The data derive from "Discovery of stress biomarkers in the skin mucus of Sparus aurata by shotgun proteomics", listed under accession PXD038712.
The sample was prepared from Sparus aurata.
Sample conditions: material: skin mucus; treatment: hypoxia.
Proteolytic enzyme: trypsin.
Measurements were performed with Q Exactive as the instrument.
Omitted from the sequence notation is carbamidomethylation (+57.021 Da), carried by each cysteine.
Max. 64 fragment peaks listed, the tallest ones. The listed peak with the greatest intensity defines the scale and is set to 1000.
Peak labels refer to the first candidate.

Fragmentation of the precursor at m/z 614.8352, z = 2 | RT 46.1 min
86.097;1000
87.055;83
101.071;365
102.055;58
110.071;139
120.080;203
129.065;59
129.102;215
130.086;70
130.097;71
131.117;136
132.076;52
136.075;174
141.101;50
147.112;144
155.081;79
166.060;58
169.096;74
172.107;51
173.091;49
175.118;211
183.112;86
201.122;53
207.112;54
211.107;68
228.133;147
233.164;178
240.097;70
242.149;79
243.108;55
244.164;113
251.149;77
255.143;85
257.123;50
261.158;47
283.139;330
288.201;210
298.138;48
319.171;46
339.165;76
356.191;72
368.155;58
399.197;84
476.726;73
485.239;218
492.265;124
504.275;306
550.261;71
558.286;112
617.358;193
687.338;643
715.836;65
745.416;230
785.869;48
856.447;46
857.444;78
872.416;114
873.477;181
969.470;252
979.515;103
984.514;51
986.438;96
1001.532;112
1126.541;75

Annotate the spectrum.
175.118,y1
288.201,y2
504.275,y4
617.358,y5
745.416,y6
873.477,y7
1001.532,y8
558.286,y9^2
228.133,b2
356.191,b3
856.447,y7-NH3
984.514,y8-NH3
492.265,y8-H2O^2
211.107,b2-NH3
339.165,b3-NH3
86.097,Imm-L/I
87.055,Imm-N
101.071,Imm-Q
102.055,Imm-E

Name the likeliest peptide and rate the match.
- LNQQQISELR - 0.99

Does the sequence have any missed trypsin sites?
No site was missed.

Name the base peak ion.
The identity of the m/z 86.097 peak is Imm-L/I: the immonium ion of leucine or isoleucine.

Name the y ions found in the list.
y1, y2, y4, y5, y6, y7, y8 and y9.